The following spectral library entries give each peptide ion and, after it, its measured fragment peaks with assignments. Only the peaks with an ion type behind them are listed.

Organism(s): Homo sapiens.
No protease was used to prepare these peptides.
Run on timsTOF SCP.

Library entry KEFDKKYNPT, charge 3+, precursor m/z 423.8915
470.256:17 [b7 2+]
503.218:11 [b4-NH3]
506.763:8 [y8 2+]
648.344:10 [b5]
1036.517:66 [b8-NH3]
1053.546:100 [b8]
1123.544:12 [y9-H2O]
1133.558:12 [b9-NH3]
1141.557:19 [y9]
1150.609:16 [b9]
Assignment confidence: 0.99

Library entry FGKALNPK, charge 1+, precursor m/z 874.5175
333.194:10 [b3]
358.209:21 [y3]
404.226:14 [b4]
471.296:16 [y4]
517.310:36 [b5]
542.331:16 [y5]
614.329:41 [b6-NH3]
631.358:100 [b6]
728.403:22 [b7]
857.507:35 [p-NH3]
Assignment confidence: 0.99